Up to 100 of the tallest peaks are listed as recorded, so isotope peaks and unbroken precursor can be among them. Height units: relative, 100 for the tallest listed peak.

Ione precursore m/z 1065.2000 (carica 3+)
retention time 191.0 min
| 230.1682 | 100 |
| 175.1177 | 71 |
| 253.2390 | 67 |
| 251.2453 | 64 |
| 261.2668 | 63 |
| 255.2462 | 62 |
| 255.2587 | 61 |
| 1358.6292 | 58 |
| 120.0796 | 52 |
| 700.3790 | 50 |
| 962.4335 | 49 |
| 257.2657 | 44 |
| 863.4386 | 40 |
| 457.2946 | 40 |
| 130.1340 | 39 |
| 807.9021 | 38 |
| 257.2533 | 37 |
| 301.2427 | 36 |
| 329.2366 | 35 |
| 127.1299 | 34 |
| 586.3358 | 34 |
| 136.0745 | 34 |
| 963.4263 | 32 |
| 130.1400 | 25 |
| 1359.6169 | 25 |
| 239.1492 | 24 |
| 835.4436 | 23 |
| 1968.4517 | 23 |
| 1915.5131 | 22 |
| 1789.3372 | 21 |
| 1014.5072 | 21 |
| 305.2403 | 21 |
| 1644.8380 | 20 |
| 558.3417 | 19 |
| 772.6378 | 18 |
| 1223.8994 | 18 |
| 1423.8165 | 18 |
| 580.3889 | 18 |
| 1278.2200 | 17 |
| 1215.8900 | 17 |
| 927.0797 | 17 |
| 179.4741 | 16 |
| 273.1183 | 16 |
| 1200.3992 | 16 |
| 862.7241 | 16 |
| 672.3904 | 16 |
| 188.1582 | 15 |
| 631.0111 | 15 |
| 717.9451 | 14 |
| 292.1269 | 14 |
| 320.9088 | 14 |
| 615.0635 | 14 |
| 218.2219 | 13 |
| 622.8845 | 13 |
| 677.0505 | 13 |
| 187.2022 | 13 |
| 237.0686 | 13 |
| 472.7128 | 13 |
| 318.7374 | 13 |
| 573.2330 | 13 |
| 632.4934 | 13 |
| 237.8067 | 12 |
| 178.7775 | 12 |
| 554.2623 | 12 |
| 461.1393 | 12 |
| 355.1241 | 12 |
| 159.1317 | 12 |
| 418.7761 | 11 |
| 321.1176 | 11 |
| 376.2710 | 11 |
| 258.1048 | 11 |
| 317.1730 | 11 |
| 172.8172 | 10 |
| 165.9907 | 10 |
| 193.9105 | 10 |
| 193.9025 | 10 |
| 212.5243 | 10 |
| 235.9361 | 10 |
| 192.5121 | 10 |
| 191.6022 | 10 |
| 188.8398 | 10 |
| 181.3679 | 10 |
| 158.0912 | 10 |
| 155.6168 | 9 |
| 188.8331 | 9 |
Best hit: [+229.1629]-VQENYQFTLLDVRPALDSFGAFYDR
Confidence: 0.90
Alternative assignments: none
Mods: a TMT 6/10/11-plex tag on the N-terminus
Elemental formula: C144[13C]4H218N35[15N]O43
Calculated mass: 3192.6083 Da
Precursor mass error: -9.4 ppm
Share of listed intensity explained: 39%
Backbone bonds with an ion: 8 of 24
Source protein: Holocytochrome c-type synthase (MGAL_10B008283, A0A8B6BJJ8)
Taxon: Mytilus galloprovincialis
Peaks accounted for: 175.1177 -> y1, 962.4335 -> y8, 1358.6292 -> y12, 329.2366 -> b1, 457.2946 -> b2, 586.3358 -> b3, 700.3790 -> b4, 863.4386 -> b5, 158.0912 -> y1-NH3, 273.1183 -> y2-NH3, 292.1269 -> y4-NH3^2+, 472.7128 -> y8-H2O^2+, 301.2427 -> a1, 558.3417 -> a3, 835.4436 -> a5, 120.0796 -> Imm-F, 136.0745 -> Imm-Y, 230.1682 -> whole tag, 127.1299 -> tag reporter, 130.1340 -> tag reporter, 130.1400 -> tag reporter

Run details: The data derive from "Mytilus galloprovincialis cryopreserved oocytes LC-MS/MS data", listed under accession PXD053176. The sample was sourced from Mytilus galloprovincialis. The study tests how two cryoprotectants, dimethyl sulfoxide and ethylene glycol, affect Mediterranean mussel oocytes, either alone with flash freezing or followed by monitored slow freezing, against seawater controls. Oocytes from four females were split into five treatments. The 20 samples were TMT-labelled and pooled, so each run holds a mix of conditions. Recorded for this sample: material: oocytes; multiplexed conditions: seawater control, DMSO 1.5 M, ethylene glycol 1.5 M, each cryoprotectant with flash freezing or monitored slow freezing; fraction: 7. enzyme=trypsin. Mass spectrometer used: LTQ Orbitrap Elite.